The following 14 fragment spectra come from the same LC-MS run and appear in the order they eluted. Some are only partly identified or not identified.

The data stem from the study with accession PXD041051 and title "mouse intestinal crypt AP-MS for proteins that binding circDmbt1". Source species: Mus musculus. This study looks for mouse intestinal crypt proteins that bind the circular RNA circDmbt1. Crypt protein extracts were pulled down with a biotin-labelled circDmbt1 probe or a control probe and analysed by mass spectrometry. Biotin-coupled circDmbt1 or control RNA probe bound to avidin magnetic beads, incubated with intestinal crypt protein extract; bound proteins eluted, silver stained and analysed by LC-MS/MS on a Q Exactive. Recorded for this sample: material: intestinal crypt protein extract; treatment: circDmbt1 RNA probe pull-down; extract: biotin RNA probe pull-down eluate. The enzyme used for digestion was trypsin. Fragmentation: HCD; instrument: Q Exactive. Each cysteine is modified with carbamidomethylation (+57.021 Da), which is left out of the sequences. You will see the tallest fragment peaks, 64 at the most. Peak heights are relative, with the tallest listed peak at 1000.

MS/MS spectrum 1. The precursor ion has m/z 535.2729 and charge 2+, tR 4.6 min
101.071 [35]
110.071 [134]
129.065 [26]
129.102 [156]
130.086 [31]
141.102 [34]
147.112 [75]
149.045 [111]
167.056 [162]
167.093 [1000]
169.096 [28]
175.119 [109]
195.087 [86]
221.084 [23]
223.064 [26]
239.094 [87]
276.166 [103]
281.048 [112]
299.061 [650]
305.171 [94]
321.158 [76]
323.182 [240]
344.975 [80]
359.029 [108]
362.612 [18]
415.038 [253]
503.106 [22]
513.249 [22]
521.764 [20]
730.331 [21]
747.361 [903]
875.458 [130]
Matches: {"KGHQLDDTR": "85%"}
Marked peaks:
101.071 → immonium Q
110.071 → immonium H
169.096 → b2-NH3
175.119 → y1
276.166 → y2
305.171 → b3-H2O
323.182 → b3
730.331 → y6-NH3
747.361 → y6

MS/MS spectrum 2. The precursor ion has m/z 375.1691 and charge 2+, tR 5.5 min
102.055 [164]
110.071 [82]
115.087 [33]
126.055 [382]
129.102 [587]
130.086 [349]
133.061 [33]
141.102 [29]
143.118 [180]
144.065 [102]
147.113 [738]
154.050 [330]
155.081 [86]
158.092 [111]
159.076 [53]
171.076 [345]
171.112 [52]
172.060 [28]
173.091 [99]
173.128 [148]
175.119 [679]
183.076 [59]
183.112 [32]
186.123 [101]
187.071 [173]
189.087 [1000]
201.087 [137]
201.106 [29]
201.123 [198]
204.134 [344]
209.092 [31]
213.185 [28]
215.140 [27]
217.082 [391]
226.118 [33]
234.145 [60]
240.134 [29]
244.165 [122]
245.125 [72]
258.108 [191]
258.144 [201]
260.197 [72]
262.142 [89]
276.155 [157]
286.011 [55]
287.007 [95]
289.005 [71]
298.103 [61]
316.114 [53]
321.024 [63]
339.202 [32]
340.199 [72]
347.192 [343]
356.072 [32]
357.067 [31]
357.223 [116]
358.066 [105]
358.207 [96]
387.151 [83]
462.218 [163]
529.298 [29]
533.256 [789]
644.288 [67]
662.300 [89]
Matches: {"SEADAEK": "99%"}
Marked peaks:
102.055 → immonium E
129.102 → y1-H2O
130.086 → y1-NH3
147.113 → y1
159.076 → internal-AD-CO
173.091 → internal-EA-CO
183.076 → internal-EA-H2O
187.071 → internal-AD
189.087 → a2
201.087 → internal-EA
217.082 → b2
258.108 → internal-ADA
258.144 → y2-H2O
276.155 → y2
298.103 → internal-EAD-H2O
316.114 → internal-EAD
347.192 → y3
387.151 → internal-EADA
462.218 → y4
533.256 → y5
644.288 → y6-H2O
662.300 → y6

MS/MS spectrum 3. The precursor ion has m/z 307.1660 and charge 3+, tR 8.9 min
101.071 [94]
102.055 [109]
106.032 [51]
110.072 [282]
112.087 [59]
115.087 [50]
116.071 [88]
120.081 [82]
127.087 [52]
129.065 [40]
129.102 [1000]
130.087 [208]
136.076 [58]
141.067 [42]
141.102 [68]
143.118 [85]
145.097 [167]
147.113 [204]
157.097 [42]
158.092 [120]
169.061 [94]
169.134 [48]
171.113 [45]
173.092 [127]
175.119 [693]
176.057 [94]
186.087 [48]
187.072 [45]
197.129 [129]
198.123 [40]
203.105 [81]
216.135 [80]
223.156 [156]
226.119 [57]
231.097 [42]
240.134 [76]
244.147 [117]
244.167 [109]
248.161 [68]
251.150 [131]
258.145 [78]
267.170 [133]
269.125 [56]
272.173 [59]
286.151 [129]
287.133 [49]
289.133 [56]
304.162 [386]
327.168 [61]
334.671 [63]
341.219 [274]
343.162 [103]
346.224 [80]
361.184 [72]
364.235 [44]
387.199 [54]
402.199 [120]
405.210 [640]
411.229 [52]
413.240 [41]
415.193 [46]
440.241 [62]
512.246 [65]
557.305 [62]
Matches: {"SKEGLTER": "98%"}
Marked peaks:
102.055 → immonium E
112.087 → immonium R-NH3
158.092 → y1-NH3
173.092 → b3 2+
175.119 → y1
198.123 → b2-H2O
216.135 → b2
258.145 → b5 2+
286.151 → y2-H2O
287.133 → y2-NH3
304.162 → y2
327.168 → b3-H2O
387.199 → y3-H2O
402.199 → b4
405.210 → y3
557.305 → y5-H2O

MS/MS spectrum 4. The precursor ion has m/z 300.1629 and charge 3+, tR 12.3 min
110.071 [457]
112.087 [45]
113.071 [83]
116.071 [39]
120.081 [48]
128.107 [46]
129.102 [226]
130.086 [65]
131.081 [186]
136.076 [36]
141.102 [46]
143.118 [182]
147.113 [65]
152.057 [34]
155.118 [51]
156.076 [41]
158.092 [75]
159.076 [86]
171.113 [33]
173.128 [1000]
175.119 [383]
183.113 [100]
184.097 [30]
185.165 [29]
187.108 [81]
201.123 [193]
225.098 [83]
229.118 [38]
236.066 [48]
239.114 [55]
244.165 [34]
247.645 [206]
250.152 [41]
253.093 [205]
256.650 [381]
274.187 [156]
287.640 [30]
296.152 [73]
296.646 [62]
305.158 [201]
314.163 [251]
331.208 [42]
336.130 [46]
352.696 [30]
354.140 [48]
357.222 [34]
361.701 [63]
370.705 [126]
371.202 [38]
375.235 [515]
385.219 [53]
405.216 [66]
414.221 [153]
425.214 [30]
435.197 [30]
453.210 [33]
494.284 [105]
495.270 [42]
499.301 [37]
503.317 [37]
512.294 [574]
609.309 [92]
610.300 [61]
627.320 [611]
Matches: {"ASLDHTVR": "99%"}
Marked peaks:
110.071 → immonium H
112.087 → immonium R-NH3
131.081 → a2
158.092 → y1-NH3
159.076 → b2
173.128 → internal-SL-CO
175.119 → y1
183.113 → internal-SL-H2O
201.123 → internal-SL
225.098 → internal-DH-CO
229.118 → internal-LD
239.114 → internal-HT
244.165 → a3
247.645 → y4-H2O 2+
253.093 → internal-DH
256.650 → y4 2+
274.187 → y2
305.158 → y5-H2O 2+
314.163 → y5 2+
336.130 → internal-DHT-H2O
354.140 → internal-DHT
357.222 → y3-H2O
361.701 → y6-H2O 2+
370.705 → y6 2+
375.235 → y3
405.216 → y7-H2O 2+
414.221 → y7 2+
453.210 → internal-SLDH
494.284 → y4-H2O
495.270 → y4-NH3
512.294 → y4
609.309 → y5-H2O
627.320 → y5

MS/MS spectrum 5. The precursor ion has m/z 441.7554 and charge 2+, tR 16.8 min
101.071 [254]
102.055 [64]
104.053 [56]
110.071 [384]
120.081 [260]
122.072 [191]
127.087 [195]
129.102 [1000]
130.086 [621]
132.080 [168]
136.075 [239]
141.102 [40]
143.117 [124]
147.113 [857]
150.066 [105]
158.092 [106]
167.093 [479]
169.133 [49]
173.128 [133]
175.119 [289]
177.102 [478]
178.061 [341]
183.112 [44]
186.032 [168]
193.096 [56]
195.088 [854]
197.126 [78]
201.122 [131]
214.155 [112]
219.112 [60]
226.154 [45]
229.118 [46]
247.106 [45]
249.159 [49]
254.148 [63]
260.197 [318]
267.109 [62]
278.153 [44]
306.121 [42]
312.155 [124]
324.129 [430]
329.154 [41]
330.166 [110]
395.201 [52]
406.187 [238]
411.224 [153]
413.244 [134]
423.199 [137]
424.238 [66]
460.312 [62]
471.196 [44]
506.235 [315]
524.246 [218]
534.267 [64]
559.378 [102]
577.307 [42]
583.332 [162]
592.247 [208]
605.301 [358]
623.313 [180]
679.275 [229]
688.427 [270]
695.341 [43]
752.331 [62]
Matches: {"GHEVTVLK": "99%"}
Marked peaks:
102.055 → immonium E
110.071 → immonium H
129.102 → y1-H2O
130.086 → y1-NH3
147.113 → y1
167.093 → a2
173.128 → internal-VT-CO
183.112 → internal-VT-H2O
195.088 → b2
201.122 → internal-VT
229.118 → internal-EV
260.197 → y2
267.109 → internal-HE
306.121 → b3-H2O
312.155 → internal-EVT-H2O
324.129 → b3
330.166 → internal-EVT
395.201 → a4
413.244 → y7 2+
423.199 → b4
460.312 → y4
506.235 → b5-H2O
524.246 → b5
559.378 → y5
605.301 → b6-H2O
623.313 → b6
688.427 → y6

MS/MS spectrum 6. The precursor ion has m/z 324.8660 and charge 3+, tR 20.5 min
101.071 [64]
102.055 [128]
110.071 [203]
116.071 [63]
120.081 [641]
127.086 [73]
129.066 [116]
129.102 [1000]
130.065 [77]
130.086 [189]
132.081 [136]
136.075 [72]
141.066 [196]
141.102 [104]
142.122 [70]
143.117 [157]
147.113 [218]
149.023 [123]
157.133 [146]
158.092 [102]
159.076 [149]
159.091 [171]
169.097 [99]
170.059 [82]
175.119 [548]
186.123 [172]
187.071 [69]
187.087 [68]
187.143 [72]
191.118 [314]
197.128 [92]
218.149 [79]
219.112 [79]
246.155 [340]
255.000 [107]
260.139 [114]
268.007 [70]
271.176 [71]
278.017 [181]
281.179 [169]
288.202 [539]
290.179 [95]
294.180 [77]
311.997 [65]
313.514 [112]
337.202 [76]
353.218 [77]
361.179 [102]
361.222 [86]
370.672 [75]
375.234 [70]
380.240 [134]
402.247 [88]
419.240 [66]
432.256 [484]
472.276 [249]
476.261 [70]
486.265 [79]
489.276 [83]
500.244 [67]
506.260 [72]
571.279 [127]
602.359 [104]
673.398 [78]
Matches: {"TVAVIGGISR": "90%"}
Marked peaks:
158.092 → y1-NH3
175.119 → y1
353.218 → b4-H2O
375.234 → y3
432.256 → y4
489.276 → y5
602.359 → y6

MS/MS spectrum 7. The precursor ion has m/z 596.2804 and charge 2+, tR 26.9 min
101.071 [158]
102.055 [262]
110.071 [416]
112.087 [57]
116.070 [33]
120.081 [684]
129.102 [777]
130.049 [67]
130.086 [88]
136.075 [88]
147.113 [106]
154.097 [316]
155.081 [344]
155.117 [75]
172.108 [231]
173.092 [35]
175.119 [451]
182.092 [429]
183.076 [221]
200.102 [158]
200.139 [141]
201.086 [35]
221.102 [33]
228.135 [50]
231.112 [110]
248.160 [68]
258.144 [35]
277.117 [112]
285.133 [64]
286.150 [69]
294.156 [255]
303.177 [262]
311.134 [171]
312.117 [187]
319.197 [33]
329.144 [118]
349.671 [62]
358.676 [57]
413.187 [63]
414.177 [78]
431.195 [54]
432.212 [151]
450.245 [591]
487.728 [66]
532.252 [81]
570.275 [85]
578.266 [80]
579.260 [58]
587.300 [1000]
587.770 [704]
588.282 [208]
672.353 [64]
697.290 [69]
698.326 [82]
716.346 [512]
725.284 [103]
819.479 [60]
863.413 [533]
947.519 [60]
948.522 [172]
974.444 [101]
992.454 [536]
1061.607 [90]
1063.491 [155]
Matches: {"QAEFEHFQR": "99%"}
Marked peaks:
101.071 → a1
102.055 → immonium E
110.071 → immonium H
112.087 → immonium R-NH3
120.081 → immonium F
172.108 → a2
173.092 → internal-AE-CO
175.119 → y1
182.092 → b2-H2O
183.076 → b2-NH3
200.102 → b2
201.086 → internal-AE
277.117 → internal-EF
285.133 → internal-HF
286.150 → y2-NH3
294.156 → y4 2+
303.177 → y2
311.134 → b3-H2O
312.117 → b3-NH3
329.144 → b3
349.671 → y5-H2O 2+
358.676 → y5 2+
414.177 → internal-FEH
432.212 → y6 2+
450.245 → y3
487.728 → y7-H2O 2+
532.252 → y8 2+
570.275 → y4-NH3
587.300 → y4
587.770 → prec-NH3 2+
716.346 → y5
725.284 → b6-NH3
863.413 → y6
974.444 → y7-H2O
992.454 → y7
1063.491 → y8

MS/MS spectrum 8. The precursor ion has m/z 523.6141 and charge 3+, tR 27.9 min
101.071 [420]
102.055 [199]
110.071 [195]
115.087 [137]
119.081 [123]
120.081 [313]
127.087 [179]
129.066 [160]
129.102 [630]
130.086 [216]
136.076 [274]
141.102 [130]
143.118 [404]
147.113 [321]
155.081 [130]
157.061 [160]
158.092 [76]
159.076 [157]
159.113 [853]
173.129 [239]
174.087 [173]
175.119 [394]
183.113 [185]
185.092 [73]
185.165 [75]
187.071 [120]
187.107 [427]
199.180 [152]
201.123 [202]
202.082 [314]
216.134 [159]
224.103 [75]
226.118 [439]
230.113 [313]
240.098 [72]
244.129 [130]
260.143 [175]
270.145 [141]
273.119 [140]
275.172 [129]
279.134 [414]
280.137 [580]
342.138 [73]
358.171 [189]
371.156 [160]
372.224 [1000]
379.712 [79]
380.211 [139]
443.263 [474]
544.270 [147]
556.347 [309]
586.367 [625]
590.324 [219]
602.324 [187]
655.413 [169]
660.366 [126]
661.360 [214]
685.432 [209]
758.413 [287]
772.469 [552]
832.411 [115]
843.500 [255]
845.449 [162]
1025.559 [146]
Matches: {"SVTQQPGSEVIAPQK": "99%"}
Marked peaks:
101.071 → immonium Q
102.055 → immonium E
129.102 → y1-H2O
130.086 → y1-NH3
147.113 → y1
159.113 → a2
187.107 → b2
270.145 → b3-H2O
275.172 → y2
358.171 → internal-TQQ
371.156 → internal-PGSE
372.224 → y3
443.263 → y4
544.270 → b5
556.347 → y5
655.413 → y6
1025.559 → y10

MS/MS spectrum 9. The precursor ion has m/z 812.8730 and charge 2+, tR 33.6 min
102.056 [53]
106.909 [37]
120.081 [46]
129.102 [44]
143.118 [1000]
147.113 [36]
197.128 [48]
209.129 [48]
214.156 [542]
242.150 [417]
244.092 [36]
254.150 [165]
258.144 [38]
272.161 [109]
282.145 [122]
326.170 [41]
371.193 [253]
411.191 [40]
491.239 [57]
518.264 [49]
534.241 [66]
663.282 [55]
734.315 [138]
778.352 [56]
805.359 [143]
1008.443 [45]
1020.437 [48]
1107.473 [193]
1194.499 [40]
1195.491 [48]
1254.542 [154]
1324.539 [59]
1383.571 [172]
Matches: {"QLEDLNYCREER": "60%"}
Marked peaks:
102.056 → immonium E
214.156 → a2
242.150 → b2
371.193 → b3
1008.443 → y7-H2O
1254.542 → y9
1383.571 → y10

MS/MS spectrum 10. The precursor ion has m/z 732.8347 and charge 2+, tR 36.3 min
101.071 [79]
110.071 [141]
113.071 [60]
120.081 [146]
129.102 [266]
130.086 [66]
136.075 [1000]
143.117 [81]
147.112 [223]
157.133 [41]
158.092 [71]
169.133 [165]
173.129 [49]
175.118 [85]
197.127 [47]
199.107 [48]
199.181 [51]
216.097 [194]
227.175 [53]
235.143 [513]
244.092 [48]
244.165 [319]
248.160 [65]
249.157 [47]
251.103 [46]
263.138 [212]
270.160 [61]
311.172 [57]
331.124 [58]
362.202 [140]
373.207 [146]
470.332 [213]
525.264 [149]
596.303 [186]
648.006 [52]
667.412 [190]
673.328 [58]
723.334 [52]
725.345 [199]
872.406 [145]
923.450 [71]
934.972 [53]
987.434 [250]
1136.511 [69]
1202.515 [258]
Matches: {"VYSQDFEAYNTK": "99%"}
Marked peaks:
101.071 → immonium Q
120.081 → immonium F
129.102 → y1-H2O
130.086 → y1-NH3
136.075 → immonium Y
147.112 → y1
216.097 → internal-SQ
235.143 → a2
244.092 → internal-QD
248.160 → y2
251.103 → internal-YS
263.138 → b2
331.124 → internal-SQD
362.202 → y3
525.264 → y4
596.303 → y5
725.345 → y6
872.406 → y7
987.434 → y8

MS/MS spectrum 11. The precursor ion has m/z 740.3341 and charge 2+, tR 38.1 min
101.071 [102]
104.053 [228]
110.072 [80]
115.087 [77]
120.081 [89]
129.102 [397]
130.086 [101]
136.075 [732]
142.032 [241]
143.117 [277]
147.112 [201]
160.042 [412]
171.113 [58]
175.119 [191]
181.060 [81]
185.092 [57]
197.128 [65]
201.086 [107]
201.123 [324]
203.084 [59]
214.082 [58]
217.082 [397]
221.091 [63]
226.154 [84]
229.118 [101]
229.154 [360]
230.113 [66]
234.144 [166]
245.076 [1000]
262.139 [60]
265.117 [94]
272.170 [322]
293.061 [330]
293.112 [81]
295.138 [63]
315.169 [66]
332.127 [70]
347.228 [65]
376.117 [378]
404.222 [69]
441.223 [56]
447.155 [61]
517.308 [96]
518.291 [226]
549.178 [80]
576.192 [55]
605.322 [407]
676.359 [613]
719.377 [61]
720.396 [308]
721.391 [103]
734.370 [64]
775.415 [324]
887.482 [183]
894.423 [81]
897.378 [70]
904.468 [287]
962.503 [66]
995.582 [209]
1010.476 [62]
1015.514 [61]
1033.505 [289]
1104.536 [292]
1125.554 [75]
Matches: {"DEMAEEVASGNLSK": "99%"}
Marked peaks:
104.053 → immonium M
129.102 → y1-H2O
130.086 → y1-NH3
143.117 → internal-VA-CO
147.112 → y1
171.113 → internal-VA
201.086 → internal-AE
201.123 → internal-LS
203.084 → internal-MA
217.082 → a2
229.118 → internal-EV
234.144 → y2
245.076 → b2
332.127 → internal-EMA
347.228 → y3
376.117 → b3
447.155 → b4
518.291 → y5
576.192 → b5
605.322 → y6
676.359 → y7
904.468 → y9
1033.505 → y10
1104.536 → y11

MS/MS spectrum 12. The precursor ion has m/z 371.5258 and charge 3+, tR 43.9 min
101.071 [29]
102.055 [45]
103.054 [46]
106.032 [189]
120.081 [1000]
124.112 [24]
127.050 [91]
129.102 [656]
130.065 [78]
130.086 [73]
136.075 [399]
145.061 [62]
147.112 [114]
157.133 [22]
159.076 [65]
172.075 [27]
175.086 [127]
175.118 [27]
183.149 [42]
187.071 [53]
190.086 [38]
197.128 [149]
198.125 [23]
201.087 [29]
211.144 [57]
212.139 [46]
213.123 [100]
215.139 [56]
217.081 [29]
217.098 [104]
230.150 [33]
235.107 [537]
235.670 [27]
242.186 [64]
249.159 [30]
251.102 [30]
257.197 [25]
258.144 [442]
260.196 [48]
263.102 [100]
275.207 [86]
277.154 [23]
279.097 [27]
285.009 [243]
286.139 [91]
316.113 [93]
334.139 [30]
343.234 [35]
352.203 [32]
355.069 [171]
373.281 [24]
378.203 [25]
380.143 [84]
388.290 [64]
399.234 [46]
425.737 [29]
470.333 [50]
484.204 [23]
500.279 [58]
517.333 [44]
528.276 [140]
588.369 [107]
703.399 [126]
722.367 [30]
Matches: {"DFFDAEIKK": "99%"}
Marked peaks:
102.055 → immonium E
120.081 → immonium F
129.102 → y1-H2O
130.086 → y1-NH3
147.112 → y1
235.107 → a2
257.197 → y2-H2O
263.102 → b2
275.207 → y2
316.113 → internal-DAE
334.139 → internal-FDA
352.203 → y6 2+
388.290 → y3
425.737 → y7 2+
517.333 → y4
588.369 → y5
703.399 → y6

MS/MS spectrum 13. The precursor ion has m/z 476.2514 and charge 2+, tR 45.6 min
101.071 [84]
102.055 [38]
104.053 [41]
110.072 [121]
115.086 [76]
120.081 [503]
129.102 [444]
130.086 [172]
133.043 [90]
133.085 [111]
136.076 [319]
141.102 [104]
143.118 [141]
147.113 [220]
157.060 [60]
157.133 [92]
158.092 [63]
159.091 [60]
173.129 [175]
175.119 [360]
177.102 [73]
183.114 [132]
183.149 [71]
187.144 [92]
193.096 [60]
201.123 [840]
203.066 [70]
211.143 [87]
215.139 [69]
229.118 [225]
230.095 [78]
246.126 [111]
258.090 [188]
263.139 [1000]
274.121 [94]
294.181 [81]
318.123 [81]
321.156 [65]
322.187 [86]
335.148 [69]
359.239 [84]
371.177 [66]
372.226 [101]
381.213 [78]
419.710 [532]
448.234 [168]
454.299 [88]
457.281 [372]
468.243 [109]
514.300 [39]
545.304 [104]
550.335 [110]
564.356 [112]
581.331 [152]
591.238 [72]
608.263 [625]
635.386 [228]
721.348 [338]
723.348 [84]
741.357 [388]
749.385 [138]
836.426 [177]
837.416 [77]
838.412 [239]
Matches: {"IPCLSSFK": "99%"}
Marked peaks:
120.081 → immonium F
129.102 → y1-H2O
130.086 → y1-NH3
133.043 → immonium C(cam)
147.113 → y1
183.149 → a2
211.143 → b2
294.181 → y2
371.177 → b3
381.213 → y3
419.710 → y7 2+
468.243 → y4
581.331 → y5
723.348 → y6-H2O
741.357 → y6
838.412 → y7

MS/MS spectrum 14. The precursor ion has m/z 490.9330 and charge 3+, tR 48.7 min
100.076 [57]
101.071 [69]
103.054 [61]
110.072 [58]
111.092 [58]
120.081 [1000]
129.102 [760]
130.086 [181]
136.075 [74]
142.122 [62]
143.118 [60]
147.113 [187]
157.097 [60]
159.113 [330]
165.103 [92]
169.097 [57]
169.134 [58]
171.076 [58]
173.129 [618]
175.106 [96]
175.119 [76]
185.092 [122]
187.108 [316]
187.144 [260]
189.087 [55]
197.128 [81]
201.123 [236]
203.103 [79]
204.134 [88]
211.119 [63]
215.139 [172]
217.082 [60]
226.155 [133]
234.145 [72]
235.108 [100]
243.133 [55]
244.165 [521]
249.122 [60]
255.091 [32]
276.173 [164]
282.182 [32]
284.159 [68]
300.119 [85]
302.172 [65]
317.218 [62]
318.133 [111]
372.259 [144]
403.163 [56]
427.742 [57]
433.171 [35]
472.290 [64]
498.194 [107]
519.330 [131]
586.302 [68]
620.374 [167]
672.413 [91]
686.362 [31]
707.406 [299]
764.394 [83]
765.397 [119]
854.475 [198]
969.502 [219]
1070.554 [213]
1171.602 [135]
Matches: {"VSLTTDFSTFKPK": "99%"}
Marked peaks:
120.081 → immonium F
129.102 → y1-H2O
130.086 → y1-NH3
147.113 → y1
159.113 → a2
169.097 → b2-H2O
171.076 → internal-ST-H2O
173.129 → internal-SL-CO
175.106 → internal-TT-CO
185.092 → internal-TT-H2O
187.108 → b2
187.144 → internal-LT-CO
189.087 → internal-ST
197.128 → internal-LT-H2O
201.123 → internal-SL
203.103 → internal-TT
215.139 → internal-LT
217.082 → internal-TD
226.155 → y2-H2O
235.108 → internal-FS
244.165 → y2
249.122 → internal-TF
276.173 → internal-FK
282.182 → b3-H2O
284.159 → internal-SLT-H2O
302.172 → internal-SLT
372.259 → y3
427.742 → y7 2+
519.330 → y4
586.302 → y10 2+
620.374 → y5
686.362 → y12 2+
707.406 → y6
854.475 → y7
969.502 → y8
1070.554 → y9
1171.602 → y10